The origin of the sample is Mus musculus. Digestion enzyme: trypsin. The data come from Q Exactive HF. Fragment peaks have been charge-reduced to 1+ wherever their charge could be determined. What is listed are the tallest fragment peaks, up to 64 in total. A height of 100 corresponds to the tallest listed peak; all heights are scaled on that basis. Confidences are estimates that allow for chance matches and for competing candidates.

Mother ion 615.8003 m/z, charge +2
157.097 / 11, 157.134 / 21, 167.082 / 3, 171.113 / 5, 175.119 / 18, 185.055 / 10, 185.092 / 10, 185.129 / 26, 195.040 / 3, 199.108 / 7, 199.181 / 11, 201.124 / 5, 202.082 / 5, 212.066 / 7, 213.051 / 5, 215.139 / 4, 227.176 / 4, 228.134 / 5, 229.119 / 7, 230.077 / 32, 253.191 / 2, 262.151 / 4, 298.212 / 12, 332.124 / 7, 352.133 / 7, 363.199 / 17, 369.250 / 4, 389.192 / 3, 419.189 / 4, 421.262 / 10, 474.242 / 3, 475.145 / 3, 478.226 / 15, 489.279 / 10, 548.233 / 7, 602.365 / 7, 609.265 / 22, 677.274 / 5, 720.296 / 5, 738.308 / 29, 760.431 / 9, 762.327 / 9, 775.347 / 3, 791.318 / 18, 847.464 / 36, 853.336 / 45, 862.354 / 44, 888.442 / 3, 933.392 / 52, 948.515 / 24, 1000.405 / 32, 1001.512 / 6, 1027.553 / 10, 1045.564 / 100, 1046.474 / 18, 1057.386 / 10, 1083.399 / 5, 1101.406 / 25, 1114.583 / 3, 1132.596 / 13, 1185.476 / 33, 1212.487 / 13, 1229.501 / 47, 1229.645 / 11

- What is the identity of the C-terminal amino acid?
  R (arginine).

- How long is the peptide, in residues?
  A total of 11 residues.

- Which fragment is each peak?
  a2	157.134
y1	175.119
b2	185.129
b3	298.212
b4	369.250
y3	419.189
y4	548.233
y5	677.274
y6	791.318
y7	862.354
y8	933.392
y9	1046.474

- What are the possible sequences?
  ALLAANEEEDR, confident

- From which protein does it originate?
  Nucleolar MIF4G domain-containing protein 1 (Nom1, Q3UFM5), residues 178 to 188.